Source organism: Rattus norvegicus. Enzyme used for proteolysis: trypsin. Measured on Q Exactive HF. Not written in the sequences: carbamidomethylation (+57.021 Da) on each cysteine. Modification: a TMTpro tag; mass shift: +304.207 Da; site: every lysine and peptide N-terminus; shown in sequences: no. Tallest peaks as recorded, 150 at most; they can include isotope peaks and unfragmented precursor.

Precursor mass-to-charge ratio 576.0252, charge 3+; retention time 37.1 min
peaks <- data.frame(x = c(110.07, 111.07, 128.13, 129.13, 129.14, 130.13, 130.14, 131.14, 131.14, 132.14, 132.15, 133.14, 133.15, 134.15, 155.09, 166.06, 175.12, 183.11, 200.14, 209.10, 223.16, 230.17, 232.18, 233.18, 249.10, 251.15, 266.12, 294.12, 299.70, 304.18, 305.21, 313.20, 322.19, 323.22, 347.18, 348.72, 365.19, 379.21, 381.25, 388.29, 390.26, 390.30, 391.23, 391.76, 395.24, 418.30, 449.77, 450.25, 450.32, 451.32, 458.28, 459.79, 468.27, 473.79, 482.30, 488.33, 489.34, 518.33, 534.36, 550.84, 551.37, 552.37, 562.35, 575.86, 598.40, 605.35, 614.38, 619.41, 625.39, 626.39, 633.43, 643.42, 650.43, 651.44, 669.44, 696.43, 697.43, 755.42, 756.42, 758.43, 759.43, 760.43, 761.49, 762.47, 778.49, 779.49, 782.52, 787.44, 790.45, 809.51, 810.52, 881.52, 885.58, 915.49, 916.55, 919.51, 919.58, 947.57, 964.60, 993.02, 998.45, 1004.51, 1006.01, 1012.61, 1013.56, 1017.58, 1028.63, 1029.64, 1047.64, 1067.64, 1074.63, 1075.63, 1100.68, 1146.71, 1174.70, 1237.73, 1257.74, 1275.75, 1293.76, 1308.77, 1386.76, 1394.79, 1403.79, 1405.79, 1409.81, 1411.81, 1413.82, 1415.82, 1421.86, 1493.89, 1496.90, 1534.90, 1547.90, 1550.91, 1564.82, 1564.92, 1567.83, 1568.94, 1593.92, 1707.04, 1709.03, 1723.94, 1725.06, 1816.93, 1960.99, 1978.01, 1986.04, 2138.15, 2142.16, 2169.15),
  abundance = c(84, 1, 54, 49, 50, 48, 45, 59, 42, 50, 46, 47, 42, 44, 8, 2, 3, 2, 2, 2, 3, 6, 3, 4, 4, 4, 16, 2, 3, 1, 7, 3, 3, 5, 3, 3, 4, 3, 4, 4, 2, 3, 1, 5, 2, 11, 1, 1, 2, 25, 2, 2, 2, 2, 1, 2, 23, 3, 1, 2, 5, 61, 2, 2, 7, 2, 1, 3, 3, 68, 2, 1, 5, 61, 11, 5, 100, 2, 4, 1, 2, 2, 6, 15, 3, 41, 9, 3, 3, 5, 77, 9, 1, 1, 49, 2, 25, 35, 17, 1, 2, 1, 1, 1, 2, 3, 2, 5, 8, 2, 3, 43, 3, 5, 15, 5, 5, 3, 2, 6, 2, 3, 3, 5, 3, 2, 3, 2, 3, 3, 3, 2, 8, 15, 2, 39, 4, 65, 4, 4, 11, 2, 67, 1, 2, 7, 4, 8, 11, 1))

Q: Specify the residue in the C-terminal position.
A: Lysine (K)

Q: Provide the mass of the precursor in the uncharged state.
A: 1725.054 Da, found by subtracting 1.00728 from the m/z and multiplying the difference by 3.

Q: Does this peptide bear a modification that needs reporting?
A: None.

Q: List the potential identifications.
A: LAHAIHQVTK
Assignment confidence: confident

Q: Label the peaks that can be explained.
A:
110.07	H immonium
111.07	H immonium M+1
128.13	reporter ion
129.13	reporter ion
129.14	reporter ion
130.13	reporter ion
130.14	reporter ion
131.14	reporter ion
131.14	reporter ion
132.14	reporter ion
132.15	reporter ion
133.14	reporter ion
133.15	reporter ion
134.15	reporter ion
209.10	AH internal
223.16	IH-CO internal
251.15	IH internal
266.12	HQ internal
305.21	whole tag
322.19	HAI internal
365.19	HQV internal
379.21	IHQ internal
381.25	y4-H2O++
390.30	a1
418.30	b1
449.77	y5-H2O++
450.25	AIHQ internal
451.32	y1
489.34	b2
534.36	y2-H2O
550.84	y7++
552.37	y2
598.40	a3
626.39	b3
633.43	y3-H2O
651.44	y3
669.44	a4
697.43	b4
761.49	y4-H2O
762.47	y4-NH3
779.49	y4
782.52	a5
810.52	b5
916.55	y5
919.58	a6
947.57	b6
1012.61	y6-NH3
1029.64	y6
1047.64	a7
1075.63	b7
1100.68	y7
1146.71	a8
1174.70	b8
1237.73	y8
1257.74	b9-H2O
1275.75	b9
1308.77	y9